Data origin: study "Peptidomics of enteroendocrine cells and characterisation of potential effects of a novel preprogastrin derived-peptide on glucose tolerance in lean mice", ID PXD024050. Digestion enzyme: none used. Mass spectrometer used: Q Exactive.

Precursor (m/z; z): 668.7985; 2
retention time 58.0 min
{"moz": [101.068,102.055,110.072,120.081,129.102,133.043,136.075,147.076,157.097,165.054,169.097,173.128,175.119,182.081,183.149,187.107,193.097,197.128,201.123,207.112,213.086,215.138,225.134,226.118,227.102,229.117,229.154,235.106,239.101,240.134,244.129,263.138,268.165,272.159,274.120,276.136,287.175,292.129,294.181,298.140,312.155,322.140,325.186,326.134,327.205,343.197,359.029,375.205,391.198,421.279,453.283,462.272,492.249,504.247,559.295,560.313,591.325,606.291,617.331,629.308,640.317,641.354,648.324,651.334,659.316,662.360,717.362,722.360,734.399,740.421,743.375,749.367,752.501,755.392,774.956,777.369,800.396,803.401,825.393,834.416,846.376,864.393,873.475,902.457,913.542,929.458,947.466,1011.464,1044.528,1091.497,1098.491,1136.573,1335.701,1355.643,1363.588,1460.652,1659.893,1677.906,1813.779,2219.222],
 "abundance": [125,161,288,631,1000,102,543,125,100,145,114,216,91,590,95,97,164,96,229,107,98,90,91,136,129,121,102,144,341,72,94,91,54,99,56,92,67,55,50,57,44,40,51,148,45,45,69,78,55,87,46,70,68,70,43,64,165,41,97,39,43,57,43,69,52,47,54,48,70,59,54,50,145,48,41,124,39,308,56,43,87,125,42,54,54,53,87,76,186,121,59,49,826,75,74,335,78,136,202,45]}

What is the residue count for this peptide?
11 residues long.

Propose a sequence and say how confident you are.
M[Oxidation]KVELC[Carbamidomethyl]SFSGY 0.99

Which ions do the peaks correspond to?
ion	m/z
imm E	102.055
imm F	120.081
imm C(cam)	133.043
imm Y	136.075
y(1)	182.081
y(2)	239.101
internal FSG-H2O	274.120
b(2)	276.136
internal FSG	292.129
internal SFS	322.140
y(3)	326.134
b(3)	375.205
b(4)	504.247
b(5)	617.331
a(6)	749.367
b(6)	777.369
b(7)-CH4SO	800.396
b(7)-H2O	846.376
b(7)	864.393
b(8)-CH4SO	947.466
b(8)	1011.464
b(9)	1098.491

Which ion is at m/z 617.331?
The ion b(5) accounts for m/z 617.331: the first 5 residues (MKVEL), charge 1+.

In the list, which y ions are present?
y1, y2 and y3.

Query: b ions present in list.
b2, b3, b4, b5, b6, b7, b8 and b9.

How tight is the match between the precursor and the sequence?
The mass error is -1.1 ppm, as the calculated m/z is 668.7992.